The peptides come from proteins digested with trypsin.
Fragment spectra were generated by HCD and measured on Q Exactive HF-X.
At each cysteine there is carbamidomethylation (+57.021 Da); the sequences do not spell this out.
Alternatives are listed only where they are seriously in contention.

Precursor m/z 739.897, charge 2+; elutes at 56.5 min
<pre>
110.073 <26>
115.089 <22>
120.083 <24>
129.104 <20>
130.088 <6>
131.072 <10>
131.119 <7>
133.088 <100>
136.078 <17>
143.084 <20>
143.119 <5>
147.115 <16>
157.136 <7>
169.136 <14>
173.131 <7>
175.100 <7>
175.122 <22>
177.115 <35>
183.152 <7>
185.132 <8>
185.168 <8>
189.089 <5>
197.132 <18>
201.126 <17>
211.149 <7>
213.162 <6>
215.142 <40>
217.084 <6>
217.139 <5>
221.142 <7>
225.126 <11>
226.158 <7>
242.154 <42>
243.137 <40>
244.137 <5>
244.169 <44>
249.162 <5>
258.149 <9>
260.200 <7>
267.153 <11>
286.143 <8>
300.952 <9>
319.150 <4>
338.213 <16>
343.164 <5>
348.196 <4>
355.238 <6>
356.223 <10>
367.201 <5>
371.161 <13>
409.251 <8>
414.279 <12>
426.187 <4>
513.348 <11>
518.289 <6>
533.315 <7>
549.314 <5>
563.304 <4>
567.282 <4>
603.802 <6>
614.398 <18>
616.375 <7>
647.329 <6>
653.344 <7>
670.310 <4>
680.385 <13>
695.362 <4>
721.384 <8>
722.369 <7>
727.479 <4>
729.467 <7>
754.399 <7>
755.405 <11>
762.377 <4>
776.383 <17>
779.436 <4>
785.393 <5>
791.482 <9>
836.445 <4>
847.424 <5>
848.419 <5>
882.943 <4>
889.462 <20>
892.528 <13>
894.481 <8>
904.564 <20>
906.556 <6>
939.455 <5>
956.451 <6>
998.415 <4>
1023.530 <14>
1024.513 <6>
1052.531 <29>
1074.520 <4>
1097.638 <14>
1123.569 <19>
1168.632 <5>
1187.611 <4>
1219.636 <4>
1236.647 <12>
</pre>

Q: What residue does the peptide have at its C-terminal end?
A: Lysine [K].

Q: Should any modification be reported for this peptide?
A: No modification to report.

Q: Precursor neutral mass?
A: Take the m/z, subtract 1.00728, multiply what remains by 2, and you get 1477.779 Da.

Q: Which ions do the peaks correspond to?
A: 147.115 -> y1; 260.200 -> y2; 518.289 -> y4; 647.329 -> y5; 776.383 -> y6; 889.462 -> y7; 1052.531 -> y8; 1123.569 -> y9; 1236.647 -> y10; 243.137 -> b2; 356.223 -> b3; 129.104 -> y1-H2O; 130.088 -> y1-NH3; 1219.636 -> y10-NH3; 225.126 -> b2-H2O; 338.213 -> b3-H2O; 409.251 -> b4-H2O; 215.142 -> a2; 348.196 -> internal-LAY; 136.078 -> Imm-Y

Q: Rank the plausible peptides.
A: ELLAYLEEEEIK (near certain)

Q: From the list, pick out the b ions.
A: b2 and b3.

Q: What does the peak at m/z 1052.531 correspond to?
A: Ion y8 is the peak at m/z 1052.531: the last 8 residues (YLEEEEIK), charge 1+.

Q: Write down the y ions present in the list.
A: y1, y2, y4, y5, y6, y7, y8, y9 and y10.